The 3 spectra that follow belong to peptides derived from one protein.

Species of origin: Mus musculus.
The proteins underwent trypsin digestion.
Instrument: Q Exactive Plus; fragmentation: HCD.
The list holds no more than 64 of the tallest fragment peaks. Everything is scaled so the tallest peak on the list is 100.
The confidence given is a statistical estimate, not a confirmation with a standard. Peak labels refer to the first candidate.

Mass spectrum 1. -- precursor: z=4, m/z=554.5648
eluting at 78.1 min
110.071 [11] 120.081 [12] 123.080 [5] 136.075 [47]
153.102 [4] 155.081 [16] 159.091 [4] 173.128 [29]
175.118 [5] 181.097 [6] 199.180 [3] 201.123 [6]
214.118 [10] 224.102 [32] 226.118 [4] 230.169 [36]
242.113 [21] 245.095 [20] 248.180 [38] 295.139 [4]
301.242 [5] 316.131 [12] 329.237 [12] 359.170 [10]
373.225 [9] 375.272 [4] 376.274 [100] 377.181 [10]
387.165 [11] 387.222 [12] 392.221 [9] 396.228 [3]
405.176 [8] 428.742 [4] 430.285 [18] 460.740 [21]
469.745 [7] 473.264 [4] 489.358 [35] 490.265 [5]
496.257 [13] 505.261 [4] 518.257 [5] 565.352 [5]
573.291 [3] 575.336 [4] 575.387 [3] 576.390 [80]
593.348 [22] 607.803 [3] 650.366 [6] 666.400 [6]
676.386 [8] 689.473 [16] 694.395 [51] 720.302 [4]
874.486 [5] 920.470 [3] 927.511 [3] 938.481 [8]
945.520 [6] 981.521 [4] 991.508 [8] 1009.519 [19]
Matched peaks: {"136.075": "imm(Y)", "155.081": "internal-PG", "173.128": "internal-IS-CO", "201.123": "internal-IS", "224.102": "internal-PGS-H2O", "226.118": "internal-APG", "230.169": "tag ion", "242.113": "internal-PGS", "245.095": "internal-PM(+15.99)", "301.242": "a1", "316.131": "internal-PM(+15.99)A", "329.237": "b1", "376.274": "y1", "405.176": "internal-PGSY", "430.285": "b2", "489.358": "y2", "518.257": "internal-PGSYL", "565.352": "a3", "575.336": "b3-H2O", "576.390": "y3", "593.348": "b3", "666.400": "a4", "676.386": "b4-H2O", "689.473": "y4", "694.395": "b4", "874.486": "b6-CH4SO", "920.470": "b6-H2O", "938.481": "b6", "945.520": "b7-CH4SO", "981.521": "a7", "991.508": "b7-H2O", "1009.519": "b7"}
Rank 1: (+229.16)-VTYTPM(+15.99)APGSYLISIK(+229.16)
Estimated confidence: 0.99

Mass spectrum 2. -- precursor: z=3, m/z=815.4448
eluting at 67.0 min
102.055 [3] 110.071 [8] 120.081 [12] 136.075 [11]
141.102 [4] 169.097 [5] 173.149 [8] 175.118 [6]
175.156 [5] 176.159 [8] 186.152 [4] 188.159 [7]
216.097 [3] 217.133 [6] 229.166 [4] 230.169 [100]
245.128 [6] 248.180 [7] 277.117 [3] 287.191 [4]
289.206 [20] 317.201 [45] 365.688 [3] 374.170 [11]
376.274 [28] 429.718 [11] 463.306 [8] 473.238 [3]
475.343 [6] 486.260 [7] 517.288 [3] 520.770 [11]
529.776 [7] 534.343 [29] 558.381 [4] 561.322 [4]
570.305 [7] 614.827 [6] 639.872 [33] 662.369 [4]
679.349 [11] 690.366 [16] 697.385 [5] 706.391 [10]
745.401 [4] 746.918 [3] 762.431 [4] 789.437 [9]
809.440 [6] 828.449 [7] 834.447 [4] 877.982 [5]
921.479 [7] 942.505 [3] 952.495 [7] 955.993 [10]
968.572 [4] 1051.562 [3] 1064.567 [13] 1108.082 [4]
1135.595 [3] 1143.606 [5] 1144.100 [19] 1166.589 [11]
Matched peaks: {"102.055": "imm(E)", "120.081": "imm(F)", "136.075": "imm(Y)", "216.097": "internal-SQ", "217.133": "internal-PF-CO", "230.169": "tag ion", "245.128": "internal-PF", "277.117": "internal-FE", "289.206": "a1", "317.201": "b1", "374.170": "internal-PFE", "376.274": "y1", "463.306": "y2", "473.238": "internal-PFEV", "534.343": "y3", "561.322": "b3", "639.872": "y8²⁺", "662.369": "a4", "690.366": "b4", "697.385": "y9²⁺", "706.391": "y5", "746.918": "y10²⁺", "762.431": "b9²⁺", "789.437": "b5", "809.440": "prec-H2O³⁺", "828.449": "y11²⁺", "834.447": "y6", "877.982": "y12²⁺", "921.479": "y7", "942.505": "y13²⁺", "952.495": "b6", "955.993": "b13²⁺", "1051.562": "b7", "1064.567": "y15²⁺", "1166.589": "b8"}
Rank 1: (+229.16)-SPFEVYVDK(+229.16)SQGDASK(+229.16)
Estimated confidence: 0.99

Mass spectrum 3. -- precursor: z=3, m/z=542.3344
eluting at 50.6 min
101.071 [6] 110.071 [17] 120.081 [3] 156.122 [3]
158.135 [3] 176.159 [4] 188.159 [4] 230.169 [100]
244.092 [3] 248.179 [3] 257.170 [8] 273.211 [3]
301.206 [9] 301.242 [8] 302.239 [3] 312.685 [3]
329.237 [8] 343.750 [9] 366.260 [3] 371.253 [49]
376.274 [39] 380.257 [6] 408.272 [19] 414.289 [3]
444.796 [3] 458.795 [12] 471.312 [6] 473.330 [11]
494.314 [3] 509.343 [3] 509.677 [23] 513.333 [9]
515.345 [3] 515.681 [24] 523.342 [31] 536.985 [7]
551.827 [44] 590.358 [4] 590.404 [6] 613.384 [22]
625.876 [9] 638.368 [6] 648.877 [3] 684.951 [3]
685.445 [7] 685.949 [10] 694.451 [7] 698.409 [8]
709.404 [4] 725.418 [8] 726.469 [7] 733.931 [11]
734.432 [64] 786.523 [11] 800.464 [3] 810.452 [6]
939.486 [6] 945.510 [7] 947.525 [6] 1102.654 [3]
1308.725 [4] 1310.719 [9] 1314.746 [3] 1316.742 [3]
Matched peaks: {"120.081": "imm(F)", "230.169": "tag ion", "301.242": "a1", "329.237": "b1", "343.750": "b2²⁺", "376.274": "y1", "408.272": "b3²⁺", "458.795": "b4²⁺", "494.314": "b5²⁺", "523.342": "y2", "551.827": "b6²⁺", "638.368": "y3", "648.877": "y7²⁺", "709.404": "y4", "810.452": "y5", "939.486": "y6", "1102.654": "b6"}
Rank 1: (+229.16)-VK(+229.16)ETADFK(+229.16)
Estimated confidence: 0.99

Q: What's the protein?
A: Filamin-A (Flna, Q8BTM8).